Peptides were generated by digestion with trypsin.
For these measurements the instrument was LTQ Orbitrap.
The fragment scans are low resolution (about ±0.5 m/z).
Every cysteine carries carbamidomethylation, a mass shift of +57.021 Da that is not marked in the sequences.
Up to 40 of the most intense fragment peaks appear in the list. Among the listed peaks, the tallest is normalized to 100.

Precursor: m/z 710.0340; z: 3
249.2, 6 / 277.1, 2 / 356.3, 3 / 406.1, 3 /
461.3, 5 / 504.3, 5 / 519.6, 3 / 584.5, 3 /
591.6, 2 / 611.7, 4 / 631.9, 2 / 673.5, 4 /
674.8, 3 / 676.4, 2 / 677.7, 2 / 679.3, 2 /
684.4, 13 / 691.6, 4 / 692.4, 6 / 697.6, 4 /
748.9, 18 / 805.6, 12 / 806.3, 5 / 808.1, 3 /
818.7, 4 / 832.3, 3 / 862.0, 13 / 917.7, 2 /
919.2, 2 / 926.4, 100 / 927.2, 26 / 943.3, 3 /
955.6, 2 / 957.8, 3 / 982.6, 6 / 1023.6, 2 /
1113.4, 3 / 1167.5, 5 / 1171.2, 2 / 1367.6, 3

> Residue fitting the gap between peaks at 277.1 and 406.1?
A difference of 129.0 is observed; it matches glutamate (E), residue mass 129.0.

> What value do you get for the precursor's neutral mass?
The neutral mass is 2127.080 Da, from (m/z − 1.00728) × 3.

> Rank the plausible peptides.
- YIELLEAEIDELSHQVAR	99%

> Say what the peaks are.
a2 249.2, b2 277.1, b3 406.1, y10++ 584.5, y6-H2O 679.3, y12++ 684.4, y13++ 748.9, y14++ 805.6, b7 832.3, y15++ 862.0, y16++ 926.4, y10 1167.5, y12 1367.6

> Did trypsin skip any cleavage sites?
There are none.

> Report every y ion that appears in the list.
y10, y12, y13, y14, y15 and y16.

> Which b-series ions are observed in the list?
b2, b3 and b7.

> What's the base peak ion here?
At m/z 926.4: y16++, corresponding to the last 16 residues (ELLEAEIDELSHQVAR), charge 2+.